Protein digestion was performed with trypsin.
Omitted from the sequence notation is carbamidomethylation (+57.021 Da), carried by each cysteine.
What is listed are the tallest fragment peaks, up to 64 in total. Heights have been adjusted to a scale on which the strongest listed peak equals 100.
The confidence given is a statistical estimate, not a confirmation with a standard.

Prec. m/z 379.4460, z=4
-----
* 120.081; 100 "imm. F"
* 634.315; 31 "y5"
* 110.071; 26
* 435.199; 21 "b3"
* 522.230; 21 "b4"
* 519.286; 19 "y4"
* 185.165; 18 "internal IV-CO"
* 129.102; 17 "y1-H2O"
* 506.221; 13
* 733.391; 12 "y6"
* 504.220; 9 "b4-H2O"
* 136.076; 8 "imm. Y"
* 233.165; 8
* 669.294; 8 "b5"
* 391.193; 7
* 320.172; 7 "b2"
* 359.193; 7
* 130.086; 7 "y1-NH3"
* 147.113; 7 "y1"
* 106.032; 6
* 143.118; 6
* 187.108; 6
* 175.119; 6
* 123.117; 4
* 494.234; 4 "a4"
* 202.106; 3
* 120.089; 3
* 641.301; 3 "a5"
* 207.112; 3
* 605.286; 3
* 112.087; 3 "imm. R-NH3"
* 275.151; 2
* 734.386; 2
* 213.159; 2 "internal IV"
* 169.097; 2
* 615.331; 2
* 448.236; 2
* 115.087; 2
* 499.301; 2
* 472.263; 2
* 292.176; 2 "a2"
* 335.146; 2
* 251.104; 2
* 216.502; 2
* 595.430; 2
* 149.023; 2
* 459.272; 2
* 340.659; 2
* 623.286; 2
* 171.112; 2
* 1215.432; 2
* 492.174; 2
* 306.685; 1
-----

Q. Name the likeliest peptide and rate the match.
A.
#1 RYDSFIVDSERK (prob. 99%)

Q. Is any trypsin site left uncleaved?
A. 2 (after R1 and R11).

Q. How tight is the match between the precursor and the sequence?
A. Compared with the calculated m/z (379.4454), the error amounts to +1.6 ppm.

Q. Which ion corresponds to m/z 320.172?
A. Assignment for m/z 320.172: b2, i.e. the first 2 residues (RY), charge 1+.